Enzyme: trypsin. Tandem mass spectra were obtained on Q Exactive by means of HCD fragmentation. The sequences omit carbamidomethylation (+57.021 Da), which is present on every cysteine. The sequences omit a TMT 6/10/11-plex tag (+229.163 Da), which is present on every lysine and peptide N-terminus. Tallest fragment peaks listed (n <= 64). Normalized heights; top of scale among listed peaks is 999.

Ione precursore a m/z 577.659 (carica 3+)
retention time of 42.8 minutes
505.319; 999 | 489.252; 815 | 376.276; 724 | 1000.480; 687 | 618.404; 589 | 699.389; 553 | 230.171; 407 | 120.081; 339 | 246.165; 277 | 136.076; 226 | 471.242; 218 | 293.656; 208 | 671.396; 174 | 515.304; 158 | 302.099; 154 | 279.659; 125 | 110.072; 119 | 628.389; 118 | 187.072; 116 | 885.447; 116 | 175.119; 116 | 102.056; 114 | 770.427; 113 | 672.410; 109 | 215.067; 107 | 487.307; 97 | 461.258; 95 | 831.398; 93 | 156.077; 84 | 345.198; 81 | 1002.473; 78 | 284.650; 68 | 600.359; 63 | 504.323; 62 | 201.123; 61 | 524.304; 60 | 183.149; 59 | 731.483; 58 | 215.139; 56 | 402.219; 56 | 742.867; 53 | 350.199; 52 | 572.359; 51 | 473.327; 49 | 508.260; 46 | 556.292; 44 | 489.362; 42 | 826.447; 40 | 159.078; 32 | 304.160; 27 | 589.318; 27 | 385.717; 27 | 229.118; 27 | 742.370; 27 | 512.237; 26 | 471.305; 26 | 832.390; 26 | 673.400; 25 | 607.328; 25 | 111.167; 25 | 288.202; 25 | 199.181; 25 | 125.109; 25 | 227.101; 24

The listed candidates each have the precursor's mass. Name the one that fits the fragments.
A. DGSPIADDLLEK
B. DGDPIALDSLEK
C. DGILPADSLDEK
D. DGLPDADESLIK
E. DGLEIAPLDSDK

A, namely DGSPIADDLLEK. Matched b and y fragment ions: 11 for A, 5 for B, 6 for C, 5 for D and 4 for E.

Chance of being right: 0.99
Labelled peaks: [(376.276, "y1"), (505.319, "y2"), (618.404, "y3"), (731.483, "y4"), (345.198, "b1"), (402.219, "b2"), (489.252, "b3"), (699.389, "b5"), (770.427, "b6"), (885.447, "b7"), (1000.480, "b8"), (487.307, "y2-H2O"), (471.242, "b3-H2O"), (461.258, "a3"), (671.396, "a5"), (159.078, "int AD-CO"), (187.072, "int AD"), (201.123, "int DL-CO"), (229.118, "int DL"), (302.099, "int ADD"), (512.237, "int PIADD"), (102.056, "imm E"), (230.171, "intact tag")]